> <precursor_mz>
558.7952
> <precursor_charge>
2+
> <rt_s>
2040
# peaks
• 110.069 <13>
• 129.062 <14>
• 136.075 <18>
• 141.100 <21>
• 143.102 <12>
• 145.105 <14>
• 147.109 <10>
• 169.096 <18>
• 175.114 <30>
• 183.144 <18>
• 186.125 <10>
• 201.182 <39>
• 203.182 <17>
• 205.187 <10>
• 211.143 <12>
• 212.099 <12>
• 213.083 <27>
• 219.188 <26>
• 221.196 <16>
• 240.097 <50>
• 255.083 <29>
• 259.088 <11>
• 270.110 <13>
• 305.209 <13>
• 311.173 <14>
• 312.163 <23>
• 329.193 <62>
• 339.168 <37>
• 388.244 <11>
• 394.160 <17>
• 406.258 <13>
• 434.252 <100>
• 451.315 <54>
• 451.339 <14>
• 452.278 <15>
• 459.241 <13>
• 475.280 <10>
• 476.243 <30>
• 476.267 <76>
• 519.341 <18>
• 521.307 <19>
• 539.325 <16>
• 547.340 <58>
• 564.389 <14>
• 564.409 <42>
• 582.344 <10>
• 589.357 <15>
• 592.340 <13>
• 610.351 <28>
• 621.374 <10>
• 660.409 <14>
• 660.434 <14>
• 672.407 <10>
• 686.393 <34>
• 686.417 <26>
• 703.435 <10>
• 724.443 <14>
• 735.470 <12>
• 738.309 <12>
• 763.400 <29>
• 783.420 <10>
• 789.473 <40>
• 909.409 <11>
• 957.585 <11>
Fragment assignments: y3 (394.160) | b1 (452.278) | b3 (610.351) | b2-H2O (521.307) | b3-H2O (592.340) | a3 (582.344) | imm. Y (136.075)
Peptide: (itraq8)-FSAIPDY
Estimated probability: 0.80
Precursor neutral mass: 1115.576 Da

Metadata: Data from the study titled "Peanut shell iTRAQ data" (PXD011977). The material is from Arachis hypogaea. Conditions of this sample: run type: fraction series; material: shell; extract: high-pH reversed-phase peptide fraction; itraq channels: mixed treatment conditions. The proteins had been digested by trypsin. Measurements were performed with TripleTOF 5600 as the instrument.